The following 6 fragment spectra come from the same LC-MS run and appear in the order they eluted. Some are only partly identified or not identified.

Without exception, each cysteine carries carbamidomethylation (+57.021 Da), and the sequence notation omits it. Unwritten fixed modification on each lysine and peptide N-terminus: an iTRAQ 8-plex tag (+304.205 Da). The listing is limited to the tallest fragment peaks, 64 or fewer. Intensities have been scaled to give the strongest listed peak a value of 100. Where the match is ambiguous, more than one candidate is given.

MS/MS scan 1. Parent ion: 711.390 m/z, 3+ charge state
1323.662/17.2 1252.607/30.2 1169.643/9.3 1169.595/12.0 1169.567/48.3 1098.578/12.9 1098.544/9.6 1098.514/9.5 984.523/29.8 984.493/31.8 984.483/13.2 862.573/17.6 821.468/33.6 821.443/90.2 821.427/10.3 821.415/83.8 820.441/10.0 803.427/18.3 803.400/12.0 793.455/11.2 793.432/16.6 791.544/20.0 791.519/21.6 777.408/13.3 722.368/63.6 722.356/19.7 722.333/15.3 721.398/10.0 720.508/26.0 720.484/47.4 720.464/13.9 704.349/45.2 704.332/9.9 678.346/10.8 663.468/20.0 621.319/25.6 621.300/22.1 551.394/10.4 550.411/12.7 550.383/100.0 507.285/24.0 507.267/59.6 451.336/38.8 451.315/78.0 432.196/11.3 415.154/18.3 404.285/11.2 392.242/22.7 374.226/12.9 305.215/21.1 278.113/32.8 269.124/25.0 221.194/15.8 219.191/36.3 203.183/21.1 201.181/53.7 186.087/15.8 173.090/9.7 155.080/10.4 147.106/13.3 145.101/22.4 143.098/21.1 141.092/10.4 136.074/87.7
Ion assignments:
136.074 → immonium Y
155.080 → internal-AT-H2O
173.090 → internal-AT
186.087 → internal-NA
278.113 → internal-YN
392.242 → b1
451.315 → y1
507.267 → b2
550.383 → y2
621.319 → b3
663.468 → y3
704.349 → b4-H2O
720.484 → y4
722.368 → b4
791.519 → y5
793.432 → a5
803.427 → b5-H2O
821.427 → b5
862.573 → y6
984.493 → b6
1098.544 → b7
1169.567 → b8
1252.607 → b9-H2O
1323.662 → b10-H2O
Match: SN[+0.9840]NTVYNATAAGIVK (prob. 90%) / SNN[+0.9840]TVYNATAAGIVK (prob. 5%)
Same sequence; the site is what is uncertain.

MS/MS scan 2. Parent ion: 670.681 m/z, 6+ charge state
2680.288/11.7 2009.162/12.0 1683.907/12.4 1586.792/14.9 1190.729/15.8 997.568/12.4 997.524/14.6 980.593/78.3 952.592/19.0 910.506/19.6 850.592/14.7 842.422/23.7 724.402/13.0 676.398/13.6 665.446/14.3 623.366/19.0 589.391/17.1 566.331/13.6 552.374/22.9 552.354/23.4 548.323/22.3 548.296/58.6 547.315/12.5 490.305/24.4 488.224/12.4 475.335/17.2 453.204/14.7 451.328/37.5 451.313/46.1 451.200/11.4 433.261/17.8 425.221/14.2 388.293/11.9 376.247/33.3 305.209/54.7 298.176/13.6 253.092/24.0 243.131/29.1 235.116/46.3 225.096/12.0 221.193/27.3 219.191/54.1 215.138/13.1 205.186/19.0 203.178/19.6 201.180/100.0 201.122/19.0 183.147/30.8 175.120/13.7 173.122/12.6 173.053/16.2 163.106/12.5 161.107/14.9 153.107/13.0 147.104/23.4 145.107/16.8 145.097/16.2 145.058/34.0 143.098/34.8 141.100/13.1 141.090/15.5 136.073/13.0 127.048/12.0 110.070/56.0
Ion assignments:
110.070 → immonium H
298.176 → internal-PLS
376.247 → b1
451.313 → y1
548.296 → b3
623.366 → y3
724.402 → y4
842.422 → y12^2+
980.593 → b4
997.524 → y6
1190.729 → b6
1586.792 → y11
Match: AGDKPLSGSGN[+0.9840]GSGSIELVPHN[+0.9840]TVHSWTGDK (prob. 55%) / AGDKPLSGSGNGSGSIELVPHN[+0.9840]TVHSWTGDK selected as M+1 (prob. 20%)
A deamidated peptide is hard to tell from a heavier isotope of the unmodified one.

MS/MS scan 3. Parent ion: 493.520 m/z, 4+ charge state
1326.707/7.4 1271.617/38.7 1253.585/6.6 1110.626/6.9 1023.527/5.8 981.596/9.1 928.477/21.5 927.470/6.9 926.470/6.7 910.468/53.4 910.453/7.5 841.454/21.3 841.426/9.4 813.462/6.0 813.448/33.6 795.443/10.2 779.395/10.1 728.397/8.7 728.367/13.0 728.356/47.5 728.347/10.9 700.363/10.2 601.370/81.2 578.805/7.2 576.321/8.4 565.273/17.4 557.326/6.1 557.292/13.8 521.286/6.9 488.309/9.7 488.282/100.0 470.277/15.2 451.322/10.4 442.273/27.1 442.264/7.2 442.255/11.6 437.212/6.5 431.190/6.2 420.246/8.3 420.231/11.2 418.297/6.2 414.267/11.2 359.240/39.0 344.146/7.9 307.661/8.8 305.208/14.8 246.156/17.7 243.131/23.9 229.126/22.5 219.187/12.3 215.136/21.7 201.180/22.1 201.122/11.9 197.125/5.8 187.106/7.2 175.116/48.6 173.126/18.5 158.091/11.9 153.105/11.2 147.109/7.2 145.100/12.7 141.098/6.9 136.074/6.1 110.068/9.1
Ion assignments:
158.091 → y1-NH3
175.116 → y1
201.122 → internal-IS
229.126 → y2-NH3
246.156 → y2
307.661 → b3^2+
344.146 → internal-LDD
359.240 → y3
442.273 → b1
470.277 → y4-H2O
488.282 → y4
521.286 → b7^2+
557.292 → b2
578.805 → b8^2+
601.370 → y5
700.363 → a4
728.367 → b4
813.448 → a5
841.454 → b5
910.468 → b6-H2O
928.477 → b6
1253.585 → b9-H2O
1271.617 → b9
Match: HN[+0.9840]GNISLDDVIEIAR (prob. 90%)

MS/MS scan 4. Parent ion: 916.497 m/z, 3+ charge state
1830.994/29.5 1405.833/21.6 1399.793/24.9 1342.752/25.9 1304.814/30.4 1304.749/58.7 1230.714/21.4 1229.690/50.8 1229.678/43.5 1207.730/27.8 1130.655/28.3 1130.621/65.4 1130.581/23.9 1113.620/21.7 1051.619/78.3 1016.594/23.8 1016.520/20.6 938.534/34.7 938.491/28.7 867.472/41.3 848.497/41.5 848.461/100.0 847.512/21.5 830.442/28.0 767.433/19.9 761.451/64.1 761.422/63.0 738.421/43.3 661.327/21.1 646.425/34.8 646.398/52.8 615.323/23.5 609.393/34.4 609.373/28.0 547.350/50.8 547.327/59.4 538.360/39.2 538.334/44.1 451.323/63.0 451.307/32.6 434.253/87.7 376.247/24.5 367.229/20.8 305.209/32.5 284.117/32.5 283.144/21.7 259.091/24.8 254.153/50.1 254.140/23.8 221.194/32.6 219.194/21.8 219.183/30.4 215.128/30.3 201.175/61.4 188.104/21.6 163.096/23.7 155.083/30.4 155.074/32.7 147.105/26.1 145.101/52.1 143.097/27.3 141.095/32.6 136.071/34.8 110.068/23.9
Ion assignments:
434.253 → b1
451.323 → y1
538.360 → y2
547.350 → b2
609.393 → y3
646.398 → b3
738.421 → y4
761.422 → b4
830.442 → b5-H2O
848.461 → b5
867.472 → y5
938.491 → y6
1130.581 → b8
1229.678 → b9
1304.749 → y10
1342.752 → b10
Match: ELVN[+0.9840]SPANVLTPGVLAEEASK (prob. 99%)

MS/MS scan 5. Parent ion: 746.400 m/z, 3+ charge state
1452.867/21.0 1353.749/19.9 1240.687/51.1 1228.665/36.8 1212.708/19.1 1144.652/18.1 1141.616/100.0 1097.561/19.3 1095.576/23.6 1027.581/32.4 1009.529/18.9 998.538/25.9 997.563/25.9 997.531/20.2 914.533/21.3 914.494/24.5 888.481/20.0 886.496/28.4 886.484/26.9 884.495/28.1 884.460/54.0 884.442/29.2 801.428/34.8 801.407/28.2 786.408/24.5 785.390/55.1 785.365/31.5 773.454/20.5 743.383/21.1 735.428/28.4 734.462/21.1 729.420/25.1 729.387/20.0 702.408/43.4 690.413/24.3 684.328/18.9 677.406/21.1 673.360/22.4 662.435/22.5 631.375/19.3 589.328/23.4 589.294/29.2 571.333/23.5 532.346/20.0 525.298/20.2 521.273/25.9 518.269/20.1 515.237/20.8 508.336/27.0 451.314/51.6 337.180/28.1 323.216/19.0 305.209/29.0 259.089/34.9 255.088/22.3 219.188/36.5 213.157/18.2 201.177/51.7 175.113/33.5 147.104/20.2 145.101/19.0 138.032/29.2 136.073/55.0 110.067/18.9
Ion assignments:
136.073 → immonium Y
305.209 → cleaved tag
337.180 → b3^2+
521.273 → y5
673.360 → b3
677.406 → b9^2+
684.328 → y6
785.390 → y7
801.407 → b4
884.442 → y8
886.496 → a5
914.494 → b5
997.531 → y9
1027.581 → b6
1141.616 → b7
1240.687 → b8
1452.867 → b10
Match: RD[-18.0106]DQILNVLVTYTASSR (prob. 45%) / RDD[-18.0106]QILNVLVTYTASSR (prob. 45%)
Same sequence; the site is what is uncertain.

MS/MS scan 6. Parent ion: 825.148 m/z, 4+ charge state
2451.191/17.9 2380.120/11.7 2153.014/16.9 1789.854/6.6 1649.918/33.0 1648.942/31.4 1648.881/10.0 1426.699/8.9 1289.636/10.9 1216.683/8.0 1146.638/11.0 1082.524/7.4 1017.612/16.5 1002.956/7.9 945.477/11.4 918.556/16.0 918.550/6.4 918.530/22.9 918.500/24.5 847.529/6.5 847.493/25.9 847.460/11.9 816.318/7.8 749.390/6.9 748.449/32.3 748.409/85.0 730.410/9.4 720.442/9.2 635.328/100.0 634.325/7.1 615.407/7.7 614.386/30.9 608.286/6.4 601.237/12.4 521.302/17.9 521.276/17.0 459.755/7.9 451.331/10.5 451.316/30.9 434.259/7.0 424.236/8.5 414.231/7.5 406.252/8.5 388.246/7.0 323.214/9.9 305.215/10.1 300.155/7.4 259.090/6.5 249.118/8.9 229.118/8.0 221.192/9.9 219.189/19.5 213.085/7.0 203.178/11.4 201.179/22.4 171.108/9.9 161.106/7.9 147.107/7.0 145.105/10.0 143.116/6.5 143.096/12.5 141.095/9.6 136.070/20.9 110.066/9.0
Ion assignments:
300.155 → internal-AVE
305.215 → cleaved tag
451.316 → y1
608.286 → y7-NH3^2+
614.386 → y2
635.328 → b3
730.410 → b4-H2O
748.409 → b4
847.493 → b5
918.530 → b6
1002.956 → y14^2+
1017.612 → b7
1146.638 → b8
1289.636 → y8
1426.699 → y9
2380.120 → y17
2451.191 → y18
Match: TNN[+0.9840]IVAVEFDTFTNHGYQDPDYK (prob. 60%) / TN[+0.9840]NIVAVEFDTFTNHGYQDPDYK (prob. 25%)
Same sequence; the site is what is uncertain.

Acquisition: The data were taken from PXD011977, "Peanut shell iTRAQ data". The biological material was derived from Arachis hypogaea. The sample: run type: fraction series; material: shell; extract: high-pH reversed-phase peptide fraction; itraq channels: mixed treatment conditions. The proteins had been digested by trypsin. Data were collected on TripleTOF 5600.